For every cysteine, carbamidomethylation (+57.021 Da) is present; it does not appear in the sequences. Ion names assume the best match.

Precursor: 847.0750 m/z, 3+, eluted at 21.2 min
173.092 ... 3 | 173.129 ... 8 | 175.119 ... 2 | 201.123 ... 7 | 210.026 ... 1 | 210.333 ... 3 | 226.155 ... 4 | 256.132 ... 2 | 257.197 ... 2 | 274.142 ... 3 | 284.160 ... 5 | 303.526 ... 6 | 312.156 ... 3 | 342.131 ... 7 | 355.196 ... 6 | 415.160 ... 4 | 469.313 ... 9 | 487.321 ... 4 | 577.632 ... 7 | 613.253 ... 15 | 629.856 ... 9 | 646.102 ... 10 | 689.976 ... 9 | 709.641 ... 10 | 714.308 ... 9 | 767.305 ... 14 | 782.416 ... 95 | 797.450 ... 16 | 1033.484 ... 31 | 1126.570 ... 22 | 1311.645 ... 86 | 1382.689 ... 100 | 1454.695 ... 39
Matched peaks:
1382.689 → y14
1311.645 → y13
1033.484 → y21 2+
1126.570 → y10
797.450 → y7
469.313 → y4
173.129 → a2
201.123 → b2
342.131 → internal PED
355.196 → b4-H2O
284.160 → b3-H2O
226.155 → y2-H2O
173.092 → internal TA
Peptide: TVTATPEDAEAAAGGAEAEAEQPKPK, probability 0.90
Modifications: none | Theoretical neutral mass: 2538.2086 Da | Share of listed intensity explained: 55% | Cleavages seen: 7 of 25 | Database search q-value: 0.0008 | Measured neutral mass: 2538.203 Da

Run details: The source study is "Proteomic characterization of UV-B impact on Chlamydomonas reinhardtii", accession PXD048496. The sample was sourced from Chlamydomonas reinhardtii. Recorded for this sample: material: cells, membrane-enriched pellet; treatment: UV-B; time: 16 h; medium: High Salt Medium. The protease here was trypsin. Acquisition was done on Q Exactive HF.